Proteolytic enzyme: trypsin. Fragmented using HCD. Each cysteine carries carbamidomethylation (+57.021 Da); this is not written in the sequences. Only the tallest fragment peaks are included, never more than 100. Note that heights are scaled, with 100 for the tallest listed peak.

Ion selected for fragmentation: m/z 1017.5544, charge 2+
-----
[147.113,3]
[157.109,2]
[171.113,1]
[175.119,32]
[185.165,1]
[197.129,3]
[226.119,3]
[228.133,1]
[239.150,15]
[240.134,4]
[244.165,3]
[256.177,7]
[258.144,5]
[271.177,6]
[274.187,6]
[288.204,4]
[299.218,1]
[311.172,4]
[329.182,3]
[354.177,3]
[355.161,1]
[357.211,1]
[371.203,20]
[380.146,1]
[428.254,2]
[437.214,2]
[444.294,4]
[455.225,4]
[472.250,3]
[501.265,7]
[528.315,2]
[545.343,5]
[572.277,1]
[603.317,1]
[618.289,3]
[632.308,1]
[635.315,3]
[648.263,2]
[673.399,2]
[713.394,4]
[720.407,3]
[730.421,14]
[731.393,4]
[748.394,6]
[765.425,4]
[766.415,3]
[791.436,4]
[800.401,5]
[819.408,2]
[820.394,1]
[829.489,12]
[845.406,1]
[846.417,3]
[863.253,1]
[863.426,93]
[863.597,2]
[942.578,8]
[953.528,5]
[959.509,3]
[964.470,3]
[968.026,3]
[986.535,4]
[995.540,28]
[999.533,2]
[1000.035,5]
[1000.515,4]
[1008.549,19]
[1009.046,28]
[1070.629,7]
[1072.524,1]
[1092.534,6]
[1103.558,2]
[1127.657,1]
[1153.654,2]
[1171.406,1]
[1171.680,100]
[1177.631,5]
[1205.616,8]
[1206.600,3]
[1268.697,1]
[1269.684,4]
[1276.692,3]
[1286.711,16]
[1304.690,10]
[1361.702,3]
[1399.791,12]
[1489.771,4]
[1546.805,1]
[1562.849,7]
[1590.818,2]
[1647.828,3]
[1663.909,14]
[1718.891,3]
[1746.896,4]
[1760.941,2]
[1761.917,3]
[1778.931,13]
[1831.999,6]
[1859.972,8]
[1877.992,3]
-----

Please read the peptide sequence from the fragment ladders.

Precursor (2+) at m/z 1017.5544: neutral mass 2033.094 Da.

y series (read from the C-terminus; start 19.018, water plus a proton):
y1 175.119: +156.101 = R
y2 288.204: +113.085 = L/I
y? 444.294: +156.090 = perhaps R, or G + V (order unknown)
y? 545.343: +101.049 = T
y? 673.399: +128.056 = Q
y? 730.421: +57.022 = G
y? 829.489: +99.068 = V
y? 942.578: +113.089 = L/I
y? 1070.629: +128.051 = Q
y? 1171.680: +101.051 = T
y? 1286.711: +115.031 = D
y? 1399.791: +113.080 = L/I
y? 1562.849: +163.058 = Y
y? 1663.909: +101.060 = T
y? 1778.931: +115.022 = D
Intact peptide (MH+) less the final y ion: 255.17 = perhaps R + V (order unknown)

b series (read from the N-terminus; start 1.007, a proton):
b2 256.177: +255.170 = perhaps R + V (order unknown)
b3 371.203: +115.026 = D
b4 472.250: +101.047 = T
b5 635.315: +163.065 = Y
b6 748.394: +113.079 = L/I
b7 863.426: +115.032 = D
b8 964.470: +101.044 = T
b9 1092.534: +128.064 = Q
b10 1205.616: +113.082 = L/I
b11 1304.690: +99.074 = V
b12 1361.702: +57.012 = G
b13 1489.771: +128.069 = Q
b14 1590.818: +101.047 = T
b15 1647.828: +57.010 = G
b16 1746.896: +99.068 = V
b17 1859.972: +113.076 = L/I
From the last b ion to the whole peptide (MH+, less water): 156.12 = R

From these steps alone: {255.170}DTYLDTQLVGQTGVLR. Read L as L or I.

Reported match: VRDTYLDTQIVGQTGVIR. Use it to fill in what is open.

255.170 = VR (calculated 255.170)
Total: 2033.091 Da calculated, 2033.094 Da from the precursor.

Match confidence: 0.99
Annotated peaks: y1-18 157.109, y1 175.119, b2-17 239.150, internal TGV-18 240.134, b2 256.177, internal TGV 258.144, y2-17 271.177, y2 288.204, b3-17 354.177, b3 371.203, internal DTY 380.146, y4 444.294, b4-17 455.225, b4 472.250, y5-17 528.315, y5 545.343, b10^2 603.317, b5-17 618.289, b5 635.315, y6 673.399, y7-17 713.394, a6 720.407, y7 730.421, b6 748.394, y8 829.489, b7-18 845.406, b7 863.426, y9 942.578, y17-17^2 959.509, b8 964.470, y17^2 968.026, precursor-18^2 1008.549, precursor-17^2 1009.046, y10 1070.629, b9 1092.534, y11-18 1153.654, y11 1171.680, b10 1205.616, y12-18 1268.697, y12-17 1269.684, a11 1276.692, y12 1286.711, b11 1304.690, b12 1361.702, y13 1399.791, b13 1489.771, y14 1562.849, b14 1590.818, b15 1647.828, y15 1663.909, b16 1746.896, y16-18 1760.941, y16-17 1761.917, y16 1778.931, a17 1831.999, b17 1859.972